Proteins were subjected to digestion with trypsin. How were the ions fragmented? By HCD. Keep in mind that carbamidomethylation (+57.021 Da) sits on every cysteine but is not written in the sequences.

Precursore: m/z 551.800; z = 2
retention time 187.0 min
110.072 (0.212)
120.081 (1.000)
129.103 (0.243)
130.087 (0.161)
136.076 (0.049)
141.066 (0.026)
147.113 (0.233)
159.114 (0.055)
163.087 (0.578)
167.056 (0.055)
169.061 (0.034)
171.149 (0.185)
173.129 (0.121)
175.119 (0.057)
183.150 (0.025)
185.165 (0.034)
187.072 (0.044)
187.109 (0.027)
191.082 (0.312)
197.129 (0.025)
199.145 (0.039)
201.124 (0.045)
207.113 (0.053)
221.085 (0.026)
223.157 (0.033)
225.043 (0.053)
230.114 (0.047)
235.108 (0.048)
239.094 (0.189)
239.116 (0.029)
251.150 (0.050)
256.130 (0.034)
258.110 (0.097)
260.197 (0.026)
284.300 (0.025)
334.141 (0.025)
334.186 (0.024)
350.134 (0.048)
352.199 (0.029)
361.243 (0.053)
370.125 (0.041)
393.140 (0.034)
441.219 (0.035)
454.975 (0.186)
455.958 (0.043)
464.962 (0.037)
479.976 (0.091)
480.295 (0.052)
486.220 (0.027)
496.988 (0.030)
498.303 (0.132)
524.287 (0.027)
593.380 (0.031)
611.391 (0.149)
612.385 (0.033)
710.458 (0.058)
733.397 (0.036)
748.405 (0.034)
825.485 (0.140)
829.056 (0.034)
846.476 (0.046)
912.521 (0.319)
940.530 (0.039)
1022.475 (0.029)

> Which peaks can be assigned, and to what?
147.113 → y1
260.197 → y2
361.243 → y3
498.303 → y4
611.391 → y5
710.458 → y6
825.485 → y7
912.521 → y8
191.082 → b1
393.140 → b3
129.103 → y1-H2O
130.087 → y1-NH3
480.295 → y4-H2O
593.380 → y5-H2O
163.087 → a1
223.157 → internal LH-CO
239.116 → internal HT
251.150 → internal LH
334.186 → internal LHT-H2O
352.199 → internal LHT
110.072 → immonium H
120.081 → immonium F

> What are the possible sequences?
{"(+43.01)-FSDVLHTIK": "99%"}